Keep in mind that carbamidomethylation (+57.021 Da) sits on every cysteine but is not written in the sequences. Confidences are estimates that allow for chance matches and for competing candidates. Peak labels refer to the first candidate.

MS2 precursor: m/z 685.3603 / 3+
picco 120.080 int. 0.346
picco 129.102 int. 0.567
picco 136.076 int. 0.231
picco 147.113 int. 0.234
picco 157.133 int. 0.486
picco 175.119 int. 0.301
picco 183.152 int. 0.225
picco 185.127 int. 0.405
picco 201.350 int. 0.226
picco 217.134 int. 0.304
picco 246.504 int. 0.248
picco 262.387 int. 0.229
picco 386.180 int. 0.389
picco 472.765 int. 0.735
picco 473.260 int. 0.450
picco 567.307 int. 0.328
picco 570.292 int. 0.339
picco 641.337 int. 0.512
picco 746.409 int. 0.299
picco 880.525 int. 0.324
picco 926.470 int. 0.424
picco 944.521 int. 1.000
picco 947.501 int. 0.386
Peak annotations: 175.12 [y1 +R] | 746.41 [y6] | 944.52 [y8 +PT] | 472.77 [y8²⁺] | 386.18 [b3 +TFH] | 570.29 [b5 +AL] | 641.34 [b6 +A] | 926.47 [b9 +LDG] | 880.53 [y8-CH4SO] | 157.13 [int(AL-CO)] | 185.13 [int(AL)] | 120.08 [immonium F]
Call: TFHALALDGPSPTM(+15.99)TPILR (probable, 90%)
Mods: oxidation on M14 | Molecular formula: C92H148N24O27S | Explained intensity: 62% | Bonds covered: 7 of 18 | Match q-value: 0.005 | From protein: Guanylate kinase-like domain-containing protein (magu-3, P91182) | Organism: Caenorhabditis elegans

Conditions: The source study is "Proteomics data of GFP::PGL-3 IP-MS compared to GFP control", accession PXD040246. The sample originates from Caenorhabditis elegans. Immunoprecipitation-mass spectrometry was used to identify protein components of PGL granules in heat-stressed Caenorhabditis elegans embryos. GFP::PGL-3 was pulled down with GFP-Trap beads from extracts of embryos grown at 26 °C and compared with a GFP-only control pull-down. Conditions of this sample: material: embryos; treatment: heat stress (26 °C); extract: GFP-Trap immunoprecipitation. Protease for the digest: trypsin. Measured on Orbitrap Exploris 480 (HCD).